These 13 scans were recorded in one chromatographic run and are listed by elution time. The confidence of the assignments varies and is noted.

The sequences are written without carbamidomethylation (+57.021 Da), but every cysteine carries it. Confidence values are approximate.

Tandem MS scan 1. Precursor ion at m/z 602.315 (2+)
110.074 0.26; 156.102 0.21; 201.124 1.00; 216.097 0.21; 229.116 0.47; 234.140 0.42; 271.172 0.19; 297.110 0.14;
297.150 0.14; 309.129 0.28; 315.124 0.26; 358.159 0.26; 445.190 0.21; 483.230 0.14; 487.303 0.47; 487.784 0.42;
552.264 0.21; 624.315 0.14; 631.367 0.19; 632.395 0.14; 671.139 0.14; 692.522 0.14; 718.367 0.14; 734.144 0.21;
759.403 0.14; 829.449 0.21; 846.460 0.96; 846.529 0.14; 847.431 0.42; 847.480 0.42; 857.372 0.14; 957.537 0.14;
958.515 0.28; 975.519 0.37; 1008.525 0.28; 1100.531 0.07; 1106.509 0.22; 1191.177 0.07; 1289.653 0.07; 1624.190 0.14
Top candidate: DLESQANVLSK - highly likely, 90%
Chemical formula: C50H86N14O20; Share of listed intensity explained: 39%; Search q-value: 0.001
Identified fragments:
  201.124 a_2
  229.116 b_2
  234.140 y_2
  358.159 b_3
  445.190 b_4
  631.367 y_6
  829.449 y_8-NH3
  846.460 y_8
  975.519 y_9

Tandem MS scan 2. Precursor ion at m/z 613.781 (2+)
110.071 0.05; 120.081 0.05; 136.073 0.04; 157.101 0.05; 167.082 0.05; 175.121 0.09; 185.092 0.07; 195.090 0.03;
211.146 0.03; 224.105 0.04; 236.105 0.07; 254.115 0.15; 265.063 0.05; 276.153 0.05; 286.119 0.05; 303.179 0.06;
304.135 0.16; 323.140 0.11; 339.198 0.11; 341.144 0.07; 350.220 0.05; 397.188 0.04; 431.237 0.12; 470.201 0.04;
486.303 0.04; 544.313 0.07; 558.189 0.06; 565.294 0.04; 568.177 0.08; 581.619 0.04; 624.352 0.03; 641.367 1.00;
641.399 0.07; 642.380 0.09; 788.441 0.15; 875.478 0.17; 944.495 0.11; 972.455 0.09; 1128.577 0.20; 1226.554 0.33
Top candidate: SPS(+79.97)SFPLQQR - about even, 50% / S(+79.97)PSSFPLQQR - about even, 45%
Identified fragments (top candidate):
  120.081 imm. F
  167.082 b_2-H2O
  175.121 y_1
  185.092 b_2
  211.146 int(PL)
  254.115 b_3-H3PO4
  303.179 y_2
  341.144 b_4-H3PO4
  431.237 y_3
  544.313 y_4
  568.177 b_5-H2O
  624.352 y_5-NH3
  641.367 y_5
  788.441 y_6
  875.478 y_7
  944.495 y_8-H3PO4
  1226.554 parent

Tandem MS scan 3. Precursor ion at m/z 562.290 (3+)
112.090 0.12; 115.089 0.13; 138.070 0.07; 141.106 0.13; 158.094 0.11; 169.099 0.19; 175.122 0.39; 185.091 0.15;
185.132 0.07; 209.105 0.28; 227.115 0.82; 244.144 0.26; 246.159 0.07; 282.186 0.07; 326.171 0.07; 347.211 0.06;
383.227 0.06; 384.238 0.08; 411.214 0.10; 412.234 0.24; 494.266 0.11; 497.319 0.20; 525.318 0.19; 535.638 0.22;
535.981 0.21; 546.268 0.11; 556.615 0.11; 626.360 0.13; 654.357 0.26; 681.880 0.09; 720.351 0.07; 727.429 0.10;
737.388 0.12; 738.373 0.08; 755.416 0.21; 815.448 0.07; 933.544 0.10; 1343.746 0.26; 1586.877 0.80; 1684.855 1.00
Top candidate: SRPALETIRS(+79.97)FTAR - highly likely, 85% / SRPALETIRSFT(+79.97)AR - less likely, 5% / SRPALET(+79.97)IRSFTAR - less likely, 5%
Chemical formula: C69H118N23O24P; Share of listed intensity explained: 50%; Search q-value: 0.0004
Identified fragments (top candidate):
  112.090 imm. R-NH3
  158.094 y_1-NH3
  169.099 int(PA)
  175.122 y_1
  185.132 int(AL)
  227.115 b_2-NH3
  244.144 b_2
  246.159 y_2
  282.186 int(PAL)
  347.211 y_3
  384.238 a_4
  412.234 b_4
  494.266 y_4
  525.318 b_5
  556.615 parent-NH3³⁺
  654.357 b_6
  720.351 b_12²⁺
  737.388 b_7-H2O
  738.373 b_7-NH3
  755.416 b_7
  933.544 y_8-H3PO4
  1343.746 y_12-H3PO4

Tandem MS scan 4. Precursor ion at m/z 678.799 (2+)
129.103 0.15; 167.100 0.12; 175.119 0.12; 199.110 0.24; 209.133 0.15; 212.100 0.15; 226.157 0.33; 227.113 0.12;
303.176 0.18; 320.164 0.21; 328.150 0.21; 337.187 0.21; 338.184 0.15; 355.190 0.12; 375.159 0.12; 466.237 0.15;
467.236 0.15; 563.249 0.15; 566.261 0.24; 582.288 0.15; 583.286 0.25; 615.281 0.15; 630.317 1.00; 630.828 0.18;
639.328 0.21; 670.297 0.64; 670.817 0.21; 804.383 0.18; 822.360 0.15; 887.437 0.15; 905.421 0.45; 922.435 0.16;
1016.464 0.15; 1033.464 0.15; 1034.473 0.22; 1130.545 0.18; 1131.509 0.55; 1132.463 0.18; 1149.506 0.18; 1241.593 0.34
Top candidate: KPETGS(+79.97)PNYQR - more likely than not, 80% / KPET(+79.97)GSPNYQR - less likely, 20%
Identified fragments (top candidate):
  175.119 y_1
  226.157 b_2
  303.176 y_2
  328.150 int(PET)
  337.187 b_3-H2O
  466.237 y_3
  563.249 y_4-NH3
  582.288 b_6-H3PO4
  670.297 parent-NH3²⁺
  1033.464 y_9-H3PO4

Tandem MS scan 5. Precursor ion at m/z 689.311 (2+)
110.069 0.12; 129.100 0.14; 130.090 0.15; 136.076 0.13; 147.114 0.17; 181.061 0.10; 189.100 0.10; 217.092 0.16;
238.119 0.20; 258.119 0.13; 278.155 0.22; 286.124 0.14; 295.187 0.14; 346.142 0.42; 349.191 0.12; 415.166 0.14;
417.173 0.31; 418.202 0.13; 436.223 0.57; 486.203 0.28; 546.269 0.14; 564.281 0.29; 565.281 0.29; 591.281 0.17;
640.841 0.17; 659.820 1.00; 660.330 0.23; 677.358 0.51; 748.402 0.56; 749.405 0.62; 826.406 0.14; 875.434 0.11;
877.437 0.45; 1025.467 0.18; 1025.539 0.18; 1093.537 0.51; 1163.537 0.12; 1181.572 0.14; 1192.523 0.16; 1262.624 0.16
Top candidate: VSS(+79.97)FEALQSAMK - more likely than not, 65% / VS(+79.97)SFEALQSAMK - less likely, 30%
Identified fragments (top candidate):
  129.100 y_1-H2O
  147.114 y_1
  278.155 y_2
  349.191 y_3
  436.223 y_4
  546.269 y_5-H2O
  564.281 y_5
  660.330 y_6-NH3
  677.358 y_6
  748.402 y_7
  877.437 y_8
  1093.537 y_10-H3PO4

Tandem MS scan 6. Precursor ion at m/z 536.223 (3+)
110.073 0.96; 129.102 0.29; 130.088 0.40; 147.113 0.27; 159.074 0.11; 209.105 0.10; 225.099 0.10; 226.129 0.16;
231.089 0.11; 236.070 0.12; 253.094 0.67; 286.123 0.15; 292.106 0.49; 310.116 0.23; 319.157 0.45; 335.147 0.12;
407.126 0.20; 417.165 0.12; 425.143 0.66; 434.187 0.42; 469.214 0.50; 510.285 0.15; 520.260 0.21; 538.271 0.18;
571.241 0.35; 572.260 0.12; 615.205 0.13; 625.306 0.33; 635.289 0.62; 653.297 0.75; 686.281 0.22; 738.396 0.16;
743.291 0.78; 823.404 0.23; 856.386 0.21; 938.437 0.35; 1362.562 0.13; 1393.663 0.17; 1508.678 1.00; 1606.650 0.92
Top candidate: DAS(+79.97)RGPSLGDHDGDK - highly likely, 95% / DASRGPS(+79.97)LGDHDGDK - less likely, 5%
Chemical formula: C60H96N21O29P; Share of listed intensity explained: 69%; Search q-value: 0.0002
Identified fragments (top candidate):
  110.073 imm. H
  129.102 y_1-H2O
  130.088 y_1-NH3
  147.113 y_1
  159.074 a_2
  225.099 int(DH-CO)
  253.094 int(DH)
  286.123 y_5²⁺
  310.116 int(GDH)
  319.157 y_3
  417.165 y_4-NH3
  425.143 int(GDHD)
  434.187 y_4
  469.214 b_5-H3PO4
  571.241 y_5
  653.297 b_7-H3PO4
  686.281 y_6
  743.291 y_7
  823.404 b_9-H3PO4
  856.386 y_8
  938.437 b_10-H3PO4
  1362.562 b_14-H3PO4
  1393.663 y_14-H3PO4
  1606.650 parent

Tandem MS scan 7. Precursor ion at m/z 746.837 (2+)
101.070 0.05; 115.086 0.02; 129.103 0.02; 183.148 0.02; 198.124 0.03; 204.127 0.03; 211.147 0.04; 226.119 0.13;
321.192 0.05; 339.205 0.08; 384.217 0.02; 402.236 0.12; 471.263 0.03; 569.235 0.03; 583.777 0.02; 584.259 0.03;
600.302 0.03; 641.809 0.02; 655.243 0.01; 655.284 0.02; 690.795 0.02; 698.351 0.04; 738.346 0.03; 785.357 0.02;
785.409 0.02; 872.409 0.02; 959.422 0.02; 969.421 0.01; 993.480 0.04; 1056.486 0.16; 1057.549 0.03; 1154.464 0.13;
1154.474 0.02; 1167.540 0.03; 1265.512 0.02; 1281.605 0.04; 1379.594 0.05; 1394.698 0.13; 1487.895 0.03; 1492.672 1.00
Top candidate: IPQPSSGQES(+79.97)PTGK - almost certain, 98%
Chemical formula: C59H98N17O26P; Share of listed intensity explained: 69%; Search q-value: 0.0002
Identified fragments:
  101.070 imm. Q
  129.103 y_1-H2O
  183.148 a_2
  211.147 b_2
  321.192 b_3-H2O
  339.205 b_3
  402.236 y_4
  471.263 y_5-H3PO4
  569.235 y_5
  600.302 y_6-H3PO4
  872.409 y_9-H3PO4
  993.480 b_10-H3PO4
  1056.486 y_11-H3PO4
  1154.474 y_11
  1265.512 y_12-NH3
  1281.605 y_13-H3PO4
  1379.594 y_13
  1492.672 parent

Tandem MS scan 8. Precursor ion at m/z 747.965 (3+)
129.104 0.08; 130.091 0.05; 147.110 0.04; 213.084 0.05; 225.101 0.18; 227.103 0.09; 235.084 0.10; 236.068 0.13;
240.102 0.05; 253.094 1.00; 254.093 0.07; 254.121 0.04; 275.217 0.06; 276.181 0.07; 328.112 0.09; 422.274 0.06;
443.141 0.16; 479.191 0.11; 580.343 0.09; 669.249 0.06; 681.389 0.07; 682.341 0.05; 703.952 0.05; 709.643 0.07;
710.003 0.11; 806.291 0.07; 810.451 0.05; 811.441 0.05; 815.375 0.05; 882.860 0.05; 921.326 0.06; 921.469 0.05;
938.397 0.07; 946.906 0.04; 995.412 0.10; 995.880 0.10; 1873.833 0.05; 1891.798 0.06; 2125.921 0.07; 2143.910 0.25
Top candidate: DHPEPDDDS(+79.97)SEQETGTFKK - about even, 55% / DHPEPDDDSS(+79.97)EQETGTFKK - about even, 45%
Identified fragments (top candidate):
  129.104 y_1-H2O
  147.110 y_1
  225.101 a_2
  227.103 int(PE)
  235.084 b_2-H2O
  240.102 b_4²⁺
  253.094 b_2
  422.274 y_3
  443.141 int(PDDD)
  479.191 b_4
  580.343 y_5
  681.389 y_6
  806.291 b_7
  810.451 y_7
  921.326 b_8
  921.469 y_8-NH3
  995.412 y_17²⁺
  1891.798 y_17-H3PO4

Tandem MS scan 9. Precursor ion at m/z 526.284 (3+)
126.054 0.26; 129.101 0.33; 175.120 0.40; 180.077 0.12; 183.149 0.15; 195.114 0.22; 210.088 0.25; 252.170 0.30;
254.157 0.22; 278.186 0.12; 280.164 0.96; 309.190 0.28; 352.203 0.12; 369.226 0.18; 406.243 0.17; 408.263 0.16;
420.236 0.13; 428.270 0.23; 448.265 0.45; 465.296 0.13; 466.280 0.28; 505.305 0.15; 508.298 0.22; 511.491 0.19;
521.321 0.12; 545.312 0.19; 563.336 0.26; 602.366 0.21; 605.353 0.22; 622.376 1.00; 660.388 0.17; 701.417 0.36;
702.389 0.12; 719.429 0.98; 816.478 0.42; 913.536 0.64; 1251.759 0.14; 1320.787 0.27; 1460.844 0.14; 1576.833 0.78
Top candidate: ASS(+79.97)PLKPPPPPPRR - more likely than not, 75% / AS(+79.97)SPLKPPPPPPRR - less likely, 20%
Identified fragments (top candidate):
  175.120 y_1
  428.270 y_3
  448.265 int(PPPR)
  508.298 y_4-NH3
  521.321 y_9²⁺
  605.353 y_5-NH3
  622.376 y_5
  719.429 y_6
  816.478 y_7
  913.536 y_8
  1251.759 y_11
  1320.787 y_12-H3PO4
  1576.833 parent

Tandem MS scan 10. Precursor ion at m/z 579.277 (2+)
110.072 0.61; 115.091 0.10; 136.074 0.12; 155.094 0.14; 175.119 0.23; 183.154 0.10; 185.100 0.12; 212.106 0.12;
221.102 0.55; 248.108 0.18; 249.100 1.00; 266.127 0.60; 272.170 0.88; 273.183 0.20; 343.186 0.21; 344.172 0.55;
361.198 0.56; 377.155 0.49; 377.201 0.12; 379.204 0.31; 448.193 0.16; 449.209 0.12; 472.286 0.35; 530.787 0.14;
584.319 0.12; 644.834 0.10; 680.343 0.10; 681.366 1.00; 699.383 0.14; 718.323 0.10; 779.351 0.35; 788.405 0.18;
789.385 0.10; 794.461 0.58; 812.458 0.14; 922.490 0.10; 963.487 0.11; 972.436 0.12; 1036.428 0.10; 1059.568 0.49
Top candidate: HQLPSVGS(+79.97)PR - highly likely, 90% / HQLPS(+79.97)VGSPR - less likely, 5%
Chemical formula: C46H77N16O17P; Share of listed intensity explained: 54%
Identified fragments (top candidate):
  110.072 imm. H
  175.119 y_1
  249.100 b_2-NH3
  266.127 b_2
  272.170 y_2
  361.198 b_3-H2O
  379.204 b_3
  584.319 y_6-H3PO4
  681.366 y_7-H3PO4
  779.351 y_7
  788.405 b_8-H3PO4
  794.461 y_8-H3PO4

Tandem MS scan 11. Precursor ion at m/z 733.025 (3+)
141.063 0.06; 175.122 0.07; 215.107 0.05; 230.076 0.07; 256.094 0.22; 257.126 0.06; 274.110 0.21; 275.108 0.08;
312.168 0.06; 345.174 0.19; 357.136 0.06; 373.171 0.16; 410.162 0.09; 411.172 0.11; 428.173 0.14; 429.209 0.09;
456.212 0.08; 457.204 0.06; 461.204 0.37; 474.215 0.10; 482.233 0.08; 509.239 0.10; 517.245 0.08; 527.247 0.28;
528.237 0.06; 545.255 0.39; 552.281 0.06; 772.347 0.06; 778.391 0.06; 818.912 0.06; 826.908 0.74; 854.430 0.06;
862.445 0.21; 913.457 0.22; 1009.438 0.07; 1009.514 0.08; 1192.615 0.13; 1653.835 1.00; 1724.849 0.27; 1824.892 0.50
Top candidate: ASDVTAPGGGALAGGSRPVDGGGDR - highly likely, 90%
Chemical formula: C88H145N31O35; Share of listed intensity explained: 49%; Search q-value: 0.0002
Identified fragments:
  175.122 y_1
  230.076 int(DGG)
  256.094 b_3-H2O
  345.174 a_4
  373.171 b_4
  456.212 b_5-H2O
  461.204 y_5
  474.215 b_5
  527.247 b_6-H2O
  528.237 y_11-NH3²⁺
  545.255 b_6
  772.347 y_8
  778.391 y_18²⁺
  826.908 y_19²⁺
  1824.892 y_21

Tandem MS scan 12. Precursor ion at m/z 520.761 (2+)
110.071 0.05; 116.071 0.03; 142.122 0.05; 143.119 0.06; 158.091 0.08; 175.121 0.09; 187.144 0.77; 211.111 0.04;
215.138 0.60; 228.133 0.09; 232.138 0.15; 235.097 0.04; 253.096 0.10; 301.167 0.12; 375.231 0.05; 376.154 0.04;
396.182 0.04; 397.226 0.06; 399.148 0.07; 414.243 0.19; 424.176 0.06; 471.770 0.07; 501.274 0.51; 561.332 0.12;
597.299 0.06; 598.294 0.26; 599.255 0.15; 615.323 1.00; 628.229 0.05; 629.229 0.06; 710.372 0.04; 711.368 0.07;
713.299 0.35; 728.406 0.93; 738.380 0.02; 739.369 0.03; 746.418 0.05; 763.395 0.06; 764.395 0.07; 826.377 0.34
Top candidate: TLINSIS(+79.97)GR - almost certain, 98%
Chemical formula: C40H74N13O17P; Share of listed intensity explained: 77%
Identified fragments:
  158.091 y_1-NH3
  175.121 y_1
  187.144 a_2
  215.138 b_2
  228.133 int(IN)
  232.138 y_2
  301.167 y_3-H3PO4
  414.243 y_4-H3PO4
  471.770 parent-H3PO4²⁺
  501.274 y_5-H3PO4
  599.255 y_5
  615.323 y_6-H3PO4
  713.299 y_6
  728.406 y_7-H3PO4
  826.377 y_7

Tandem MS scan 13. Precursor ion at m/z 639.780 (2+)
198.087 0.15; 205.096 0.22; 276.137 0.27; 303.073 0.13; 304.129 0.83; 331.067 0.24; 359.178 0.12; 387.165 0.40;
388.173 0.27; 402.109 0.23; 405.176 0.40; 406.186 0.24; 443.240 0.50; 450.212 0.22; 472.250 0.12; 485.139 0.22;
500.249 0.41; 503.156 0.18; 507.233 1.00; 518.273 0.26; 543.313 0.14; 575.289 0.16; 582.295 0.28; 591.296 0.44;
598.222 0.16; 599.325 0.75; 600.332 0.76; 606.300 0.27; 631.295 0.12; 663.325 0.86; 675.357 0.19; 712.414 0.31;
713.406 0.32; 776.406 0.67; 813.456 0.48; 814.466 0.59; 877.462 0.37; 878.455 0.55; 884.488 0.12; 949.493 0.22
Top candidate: S(+79.97)YATLGVGGM(+15.99)AR - highly likely, 95%
Chemical formula: C50H84N15O20PS; Share of listed intensity explained: 51%; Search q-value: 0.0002
Identified fragments:
  303.073 a_2
  304.129 b_3-H3PO4
  331.067 b_2
  402.109 b_3
  405.176 b_4-H3PO4
  450.212 y_4
  485.139 b_4-H2O
  503.156 b_4
  507.233 y_5
  575.289 b_6-H3PO4
  598.222 b_5-H2O
  599.325 y_7-CH4SO
  606.300 y_6
  663.325 y_7
  776.406 y_8
  813.456 y_9-CH4SO
  877.462 y_9
  884.488 y_10-CH4SO

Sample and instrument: The study asks how abscisic acid signalling through protein phosphorylation changes during after-ripening, when barley seed dormancy is lost. Phosphoproteomes of embryos from barley grains were compared. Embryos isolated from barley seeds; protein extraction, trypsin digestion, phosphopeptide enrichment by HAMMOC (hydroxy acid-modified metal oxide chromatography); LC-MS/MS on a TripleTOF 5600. The sample: organism: Hordeum vulgare; material: seed embryo; extract: phosphopeptide enrichment (HAMMOC). The peptides result from digestion with trypsin. MS used: TripleTOF 5600.